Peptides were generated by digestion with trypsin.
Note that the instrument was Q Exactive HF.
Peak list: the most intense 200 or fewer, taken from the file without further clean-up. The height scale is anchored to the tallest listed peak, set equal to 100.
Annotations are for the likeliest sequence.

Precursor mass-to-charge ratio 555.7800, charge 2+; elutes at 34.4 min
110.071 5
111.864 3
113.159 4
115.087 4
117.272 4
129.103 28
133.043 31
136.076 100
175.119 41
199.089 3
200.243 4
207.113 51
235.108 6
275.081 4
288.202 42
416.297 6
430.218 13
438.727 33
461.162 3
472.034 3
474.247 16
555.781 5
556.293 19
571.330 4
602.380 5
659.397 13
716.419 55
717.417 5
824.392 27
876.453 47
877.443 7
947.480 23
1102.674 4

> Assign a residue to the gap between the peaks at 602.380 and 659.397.
Between the peaks lies a gap of 57.017, matching glycine (G), for which the residue mass is 57.021.

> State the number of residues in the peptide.
The peptide has 9 residues.

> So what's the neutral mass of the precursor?
In daltons, 1109.545, from (m/z − 1.00728) × 2.

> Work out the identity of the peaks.
175.12: y1 +R | 416.30: y3 +LK | 602.38: y4 +W | 659.40: y5 +G | 716.42: y6 +G | 876.45: y7 +C(+57.02) | 438.73: y7^2+ | 947.48: y8 +A | 474.25: y8^2+ | 235.11: b2 +YA | 430.22: y7-17^2+ | 207.11: a2 | 555.78: prec^2+ | 275.08: int C(+57.02)GG | 461.16: int C(+57.02)GGW | 133.04: Imm-C(cam) | 136.08: Imm-Y | 717.42: y6 isotope

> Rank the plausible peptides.
YAC(+57.02)GGWLKR, firm

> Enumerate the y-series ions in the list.
y1, y3, y4, y5, y6, y7 and y8.

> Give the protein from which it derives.
Neprilysin (MME, P08473), residues 86 to 94.

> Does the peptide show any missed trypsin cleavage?
1 missed: after K8.